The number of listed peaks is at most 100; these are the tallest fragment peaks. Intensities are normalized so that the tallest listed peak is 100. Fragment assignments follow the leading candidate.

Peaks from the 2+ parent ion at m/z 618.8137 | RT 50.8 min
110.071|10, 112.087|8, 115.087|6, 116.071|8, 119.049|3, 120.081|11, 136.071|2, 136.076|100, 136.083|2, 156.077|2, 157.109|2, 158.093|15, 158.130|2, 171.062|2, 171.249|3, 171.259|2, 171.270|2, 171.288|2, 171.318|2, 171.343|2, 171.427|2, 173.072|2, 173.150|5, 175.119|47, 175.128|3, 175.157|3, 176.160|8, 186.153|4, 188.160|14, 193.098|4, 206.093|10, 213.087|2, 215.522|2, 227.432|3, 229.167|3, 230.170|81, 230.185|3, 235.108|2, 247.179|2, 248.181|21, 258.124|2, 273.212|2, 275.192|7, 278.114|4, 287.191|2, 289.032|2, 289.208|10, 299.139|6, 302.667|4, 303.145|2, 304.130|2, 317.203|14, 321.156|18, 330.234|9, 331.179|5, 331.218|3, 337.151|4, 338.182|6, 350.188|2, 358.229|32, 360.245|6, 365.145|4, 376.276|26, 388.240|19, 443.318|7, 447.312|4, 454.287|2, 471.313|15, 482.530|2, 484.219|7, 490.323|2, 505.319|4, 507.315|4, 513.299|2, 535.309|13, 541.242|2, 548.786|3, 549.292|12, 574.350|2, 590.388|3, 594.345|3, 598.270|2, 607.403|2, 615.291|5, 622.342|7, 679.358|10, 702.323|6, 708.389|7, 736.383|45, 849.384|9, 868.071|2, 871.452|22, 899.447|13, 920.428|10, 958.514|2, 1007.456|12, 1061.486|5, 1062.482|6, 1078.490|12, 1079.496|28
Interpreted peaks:
175.119 → y1
338.182 → y2
615.291 → y5
702.323 → y6
849.384 → y7
920.428 → y8
317.203 → b1
388.240 → b2
535.309 → b3
622.342 → b4
679.358 → b5
736.383 → b6
899.447 → b7
157.109 → y1-H2O
158.093 → y1-NH3
321.156 → y2-NH3
484.219 → y3-NH3
541.242 → y4-NH3
289.208 → a1
360.245 → a2
507.315 → a3
594.345 → a4
708.389 → a6
871.452 → a7
235.108 → int. FS
278.114 → int. GGY
365.145 → int. SGGY
112.087 → immonium R-NH3
120.081 → immonium F
136.076 → immonium Y
230.170 → cleaved tag
Best candidate: [TMT6plex]-SAFSGGYYR
Match probability: 99%
Molecular formula: C54[13C]4H82N13[15N]O16 | Precursor mass error: -0.8 ppm | Share of listed intensity explained: 57% | From protein: Mitochondrial import inner membrane translocase subunit TIM14 (DNAJC19, Q96DA6) | Residues: 43-51 | Taxon: Homo sapiens | Residues whose order the peaks leave open: none

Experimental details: Material from Homo sapiens was analysed. Recorded for this sample: strain: HUDEP2; material: cells; mixed conditions: wild type and HBB knockout. The enzyme used for digestion was trypsin. Peptides were fragmented with HCD and the spectra were recorded on LTQ Orbitrap.